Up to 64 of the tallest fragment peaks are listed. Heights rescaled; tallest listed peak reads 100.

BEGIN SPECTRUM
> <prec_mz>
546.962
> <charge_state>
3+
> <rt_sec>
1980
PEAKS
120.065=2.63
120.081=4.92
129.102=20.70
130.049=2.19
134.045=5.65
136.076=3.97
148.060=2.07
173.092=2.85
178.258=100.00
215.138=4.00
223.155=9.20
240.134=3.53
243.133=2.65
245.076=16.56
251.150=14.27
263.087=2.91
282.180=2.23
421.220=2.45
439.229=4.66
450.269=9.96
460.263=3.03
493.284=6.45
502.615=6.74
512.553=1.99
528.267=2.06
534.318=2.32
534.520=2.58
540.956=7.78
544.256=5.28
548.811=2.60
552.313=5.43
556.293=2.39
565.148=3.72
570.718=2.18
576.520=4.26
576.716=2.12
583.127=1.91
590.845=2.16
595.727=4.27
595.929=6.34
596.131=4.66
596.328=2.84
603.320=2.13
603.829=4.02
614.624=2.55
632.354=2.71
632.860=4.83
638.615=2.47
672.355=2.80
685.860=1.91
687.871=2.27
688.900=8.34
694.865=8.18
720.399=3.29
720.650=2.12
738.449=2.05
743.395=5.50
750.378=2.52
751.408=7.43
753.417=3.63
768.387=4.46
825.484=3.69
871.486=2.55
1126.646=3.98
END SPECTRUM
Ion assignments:
* 134.045 = y1+
* 263.087 = y2+
* 544.256 = y5+
* 672.355 = y6+
* 743.395 = y7+
* 871.486 = y8+
* 694.865 = y13++
* 751.408 = y14++
* 251.150 = b2+
* 439.229 = b4+
* 552.313 = b5+
* 768.387 = b7+
* 632.354 = b12++
* 688.900 = b13++
* 753.417 = b14++
* 245.076 = y2-H2O+
* 685.860 = y13-H2O++
* 421.220 = b4-H2O+
* 750.378 = b7-H2O+
* 223.155 = a2+
* 540.956 = precursor-H2O+++
* 282.180 = int(PAL)
What it could be:
- HLSTLSEKAKPALED | very strong, 99%
Modifications: none; Molecular formula: C71H119N19O25; Monoisotopic mass: 1637.8625 Da; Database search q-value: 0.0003; Protein match: Apolipoprotein A-I (APOA1, P02647); Protein positions: 223-237; Measured neutral mass: 1637.864 Da; Order not fixed by the main ion series: S3-T4, S6-E7, P11-A12

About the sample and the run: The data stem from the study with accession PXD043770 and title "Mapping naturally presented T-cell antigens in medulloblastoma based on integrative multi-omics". Sample from Homo sapiens. Sample conditions: material: brain tumor tissue; clinical group: medulloblastoma; extract: HLA class II immunoprecipitation (Tü39 and L243). Digestion enzyme: none used. Instrument used: Orbitrap Fusion Lumos. Fragmentation used: HCD.